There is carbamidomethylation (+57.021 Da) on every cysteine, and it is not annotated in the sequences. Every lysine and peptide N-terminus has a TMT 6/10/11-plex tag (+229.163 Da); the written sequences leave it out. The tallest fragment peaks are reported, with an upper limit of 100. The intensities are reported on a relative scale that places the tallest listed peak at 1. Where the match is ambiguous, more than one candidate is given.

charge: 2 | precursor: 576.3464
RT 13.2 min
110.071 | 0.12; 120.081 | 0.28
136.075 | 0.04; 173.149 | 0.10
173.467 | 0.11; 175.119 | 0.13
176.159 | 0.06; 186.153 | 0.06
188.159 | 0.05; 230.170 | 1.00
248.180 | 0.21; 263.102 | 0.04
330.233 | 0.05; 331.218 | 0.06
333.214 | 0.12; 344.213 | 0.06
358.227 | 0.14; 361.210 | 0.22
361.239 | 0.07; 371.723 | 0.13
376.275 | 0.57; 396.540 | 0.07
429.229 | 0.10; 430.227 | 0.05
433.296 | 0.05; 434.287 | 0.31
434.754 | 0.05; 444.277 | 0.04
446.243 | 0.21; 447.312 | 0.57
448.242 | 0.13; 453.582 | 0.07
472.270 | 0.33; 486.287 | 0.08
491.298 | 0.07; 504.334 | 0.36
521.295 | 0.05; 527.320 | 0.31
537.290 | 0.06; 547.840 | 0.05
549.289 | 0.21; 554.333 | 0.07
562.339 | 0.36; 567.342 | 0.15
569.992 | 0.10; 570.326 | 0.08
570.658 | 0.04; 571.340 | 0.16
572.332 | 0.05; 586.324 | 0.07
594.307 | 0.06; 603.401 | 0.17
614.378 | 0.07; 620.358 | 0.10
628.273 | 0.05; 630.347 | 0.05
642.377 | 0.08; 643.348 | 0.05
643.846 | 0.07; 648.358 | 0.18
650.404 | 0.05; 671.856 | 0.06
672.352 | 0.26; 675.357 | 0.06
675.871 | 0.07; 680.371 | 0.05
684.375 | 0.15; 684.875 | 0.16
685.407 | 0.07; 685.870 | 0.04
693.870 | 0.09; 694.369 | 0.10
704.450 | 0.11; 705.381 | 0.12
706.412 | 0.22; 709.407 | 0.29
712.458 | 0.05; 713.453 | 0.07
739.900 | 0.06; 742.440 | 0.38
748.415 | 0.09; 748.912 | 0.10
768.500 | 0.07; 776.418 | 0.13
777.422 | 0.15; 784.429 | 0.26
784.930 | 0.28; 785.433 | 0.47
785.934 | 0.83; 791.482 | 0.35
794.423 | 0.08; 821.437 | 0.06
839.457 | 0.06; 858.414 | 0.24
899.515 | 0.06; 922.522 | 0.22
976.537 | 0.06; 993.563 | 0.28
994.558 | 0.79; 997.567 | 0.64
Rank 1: MSTVGAK (99%)
Calculated mass: 1150.6786 Da
Mass error: -0.3 ppm
Cleavages seen: 6 of 6
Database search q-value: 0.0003
Taxon: Chaetomium thermophilum
Order not fixed by the main ion series: none
Annotation:
230.170: whole tag
447.312: y2
376.275: y1
504.334: y3
791.482: y6
361.210: b1
549.289: b3
648.358: b4
603.401: y4
567.342: parent-H2O++
448.242: b2
776.418: b6
705.381: b5
333.214: a1
704.450: y5
620.358: a4
344.213: y5-NH3++
430.227: b2-H2O
521.295: a3
630.347: b4-H2O

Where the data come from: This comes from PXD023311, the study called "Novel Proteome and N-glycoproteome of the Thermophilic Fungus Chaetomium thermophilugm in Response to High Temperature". Material from Thermochaetoides thermophila was analysed. For digestion, trypsin was used. Tandem mass spectra were obtained on Q Exactive Plus by means of HCD fragmentation.